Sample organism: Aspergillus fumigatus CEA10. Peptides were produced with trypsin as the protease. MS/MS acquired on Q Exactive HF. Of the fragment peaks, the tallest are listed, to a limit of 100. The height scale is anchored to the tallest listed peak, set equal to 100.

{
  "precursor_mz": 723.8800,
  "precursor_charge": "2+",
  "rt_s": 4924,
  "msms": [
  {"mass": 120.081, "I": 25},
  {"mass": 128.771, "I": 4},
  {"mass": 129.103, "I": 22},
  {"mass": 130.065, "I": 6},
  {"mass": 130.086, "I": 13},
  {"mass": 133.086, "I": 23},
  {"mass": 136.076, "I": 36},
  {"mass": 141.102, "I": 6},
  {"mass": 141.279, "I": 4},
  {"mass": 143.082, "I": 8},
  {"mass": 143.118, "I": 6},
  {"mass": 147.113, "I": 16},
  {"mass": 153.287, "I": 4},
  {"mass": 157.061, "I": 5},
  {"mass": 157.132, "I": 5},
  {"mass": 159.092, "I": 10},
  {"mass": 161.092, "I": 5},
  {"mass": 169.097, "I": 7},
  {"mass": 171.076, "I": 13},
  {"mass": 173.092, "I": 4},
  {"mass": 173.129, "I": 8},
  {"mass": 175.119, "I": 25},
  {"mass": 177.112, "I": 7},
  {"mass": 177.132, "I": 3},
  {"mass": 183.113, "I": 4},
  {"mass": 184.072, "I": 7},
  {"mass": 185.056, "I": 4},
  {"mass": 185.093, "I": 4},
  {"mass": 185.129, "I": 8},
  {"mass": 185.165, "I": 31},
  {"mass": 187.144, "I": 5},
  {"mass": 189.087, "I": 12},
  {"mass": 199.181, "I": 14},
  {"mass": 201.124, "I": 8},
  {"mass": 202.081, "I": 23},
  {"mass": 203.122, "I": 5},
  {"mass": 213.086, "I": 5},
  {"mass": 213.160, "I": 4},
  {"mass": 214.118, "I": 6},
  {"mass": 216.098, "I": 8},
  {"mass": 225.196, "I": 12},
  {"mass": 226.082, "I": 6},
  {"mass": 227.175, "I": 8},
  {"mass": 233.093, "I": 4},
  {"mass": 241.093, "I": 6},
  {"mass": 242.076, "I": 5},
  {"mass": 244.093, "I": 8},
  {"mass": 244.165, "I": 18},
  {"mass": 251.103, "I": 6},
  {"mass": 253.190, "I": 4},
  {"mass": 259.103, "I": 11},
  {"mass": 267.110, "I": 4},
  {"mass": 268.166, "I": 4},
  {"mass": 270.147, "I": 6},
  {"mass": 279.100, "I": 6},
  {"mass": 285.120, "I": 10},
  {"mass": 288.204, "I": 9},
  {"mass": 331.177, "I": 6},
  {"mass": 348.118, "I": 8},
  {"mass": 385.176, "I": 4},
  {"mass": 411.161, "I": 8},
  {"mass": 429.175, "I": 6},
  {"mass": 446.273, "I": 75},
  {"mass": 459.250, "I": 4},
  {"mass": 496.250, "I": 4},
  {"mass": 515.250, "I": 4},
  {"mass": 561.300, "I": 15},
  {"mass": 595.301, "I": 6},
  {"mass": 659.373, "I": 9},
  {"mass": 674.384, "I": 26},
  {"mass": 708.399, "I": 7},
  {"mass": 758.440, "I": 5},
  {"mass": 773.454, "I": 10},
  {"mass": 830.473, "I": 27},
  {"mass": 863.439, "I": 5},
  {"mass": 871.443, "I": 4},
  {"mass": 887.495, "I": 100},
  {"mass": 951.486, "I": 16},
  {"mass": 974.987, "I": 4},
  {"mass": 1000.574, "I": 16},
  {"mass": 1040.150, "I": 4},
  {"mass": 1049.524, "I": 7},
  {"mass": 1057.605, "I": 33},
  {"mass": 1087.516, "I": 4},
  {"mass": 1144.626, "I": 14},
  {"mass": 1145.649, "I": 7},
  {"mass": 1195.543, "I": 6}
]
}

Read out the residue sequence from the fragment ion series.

At charge 2+, a precursor m/z of 723.8800 gives a neutral mass of 1445.745 Da.

For the y series, read from the C-terminus and start from water plus a proton (19.018):
y1 175.119: +156.101 = R
y2 288.204: +113.085 = L/I
y4 446.273: +158.069 = a gap that could be A + S, or G + T
y5 561.300: +115.027 = D
y6 674.384: +113.084 = L/I
y7 773.454: +99.070 = V
y8 830.473: +57.019 = G
y9 887.495: +57.022 = G
y10 1000.574: +113.079 = L/I
y11 1057.605: +57.031 = G
y12 1144.626: +87.021 = S
Whole peptide (MH+) minus the last y ion: 302.13 = unidentified residues

Reading, N- to C-terminus: <gap 302.13>SGLGGVLD<gap 158.069>LR (unresolved stretches are given as masses). I and L are not distinguished.

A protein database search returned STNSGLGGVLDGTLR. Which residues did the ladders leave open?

STN weighs 302.123, for the gap of 302.13.
GT weighs 158.069, for the gap of 158.069.
Its calculated mass is 1445.747 Da, and the precursor gives 1445.745.

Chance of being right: 0.99
Peak labels: 887.495 is y9; 446.273 is y4; 1057.605 is y11; 185.165 is int(VL-CO); 830.473 is y8; 674.384 is y6; 175.119 is y1; 202.081 is int(NS); 1000.574 is y10; 561.300 is y5; 1144.626 is y12; 171.076 is b2-H2O; 189.087 is b2; 259.103 is int(NSG); 773.454 is y7; 285.120 is b3-H2O; 288.204 is y2; 216.098 is int(TN); 184.072 is int(NS-H2O); 241.093 is int(NSG-H2O); 429.175 is b5-H2O; 214.118 is int(GGV); 161.092 is a2; 213.160 is int(VL)